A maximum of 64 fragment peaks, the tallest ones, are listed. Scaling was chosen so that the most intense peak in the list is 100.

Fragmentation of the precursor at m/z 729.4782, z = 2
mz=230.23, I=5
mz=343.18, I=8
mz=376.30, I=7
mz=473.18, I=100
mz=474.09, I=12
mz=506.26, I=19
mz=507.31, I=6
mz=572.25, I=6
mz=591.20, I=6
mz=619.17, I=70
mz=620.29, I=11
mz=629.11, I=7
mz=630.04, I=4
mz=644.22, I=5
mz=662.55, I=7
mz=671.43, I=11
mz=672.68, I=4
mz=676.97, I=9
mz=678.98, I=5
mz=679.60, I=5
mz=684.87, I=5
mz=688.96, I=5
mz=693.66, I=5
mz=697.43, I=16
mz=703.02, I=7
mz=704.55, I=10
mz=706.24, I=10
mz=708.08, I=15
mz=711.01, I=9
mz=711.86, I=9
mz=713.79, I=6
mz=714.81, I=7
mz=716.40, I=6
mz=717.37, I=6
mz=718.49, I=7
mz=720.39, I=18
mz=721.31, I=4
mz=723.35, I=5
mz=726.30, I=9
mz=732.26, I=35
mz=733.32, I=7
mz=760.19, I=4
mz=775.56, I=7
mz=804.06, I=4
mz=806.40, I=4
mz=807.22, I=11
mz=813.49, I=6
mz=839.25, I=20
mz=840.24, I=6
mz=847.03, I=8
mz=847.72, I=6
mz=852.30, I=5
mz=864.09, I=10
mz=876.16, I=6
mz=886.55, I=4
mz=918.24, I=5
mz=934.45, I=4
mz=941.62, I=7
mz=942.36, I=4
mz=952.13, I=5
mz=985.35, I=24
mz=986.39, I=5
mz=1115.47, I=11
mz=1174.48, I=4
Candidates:
- (+229.16)-LYIIPGVPK(+229.16) | 99%
Intensity explained: 57%
Protein's organism: Mus musculus
Residues the ladder does not order: P8-K9
Labelled peaks: b_1 = 343.18, y_2 = 473.18, y_2 isotope = 474.09, b_2 = 506.26, b_2 isotope = 507.31, y_3 = 572.25, a_3 = 591.20, b_3 = 619.17, b_3 isotope = 620.29, y_4 = 629.11, precursor-H2O++ = 720.39, y_5 = 726.30, b_4 = 732.26, b_4 isotope = 733.32, y_6 = 839.25, y_6 isotope = 840.24, b_6 = 886.55, y_7-H2O = 934.45, b_7 = 985.35, b_7 isotope = 986.39, y_8 = 1115.47

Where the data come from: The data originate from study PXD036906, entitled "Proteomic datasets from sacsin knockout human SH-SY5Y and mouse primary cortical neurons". The biological source of the sample is Mus musculus. Enzyme used for proteolysis: trypsin. Fragmentation was carried out by CID. Fragments were measured at unit resolution, so match them within 0.5 m/z.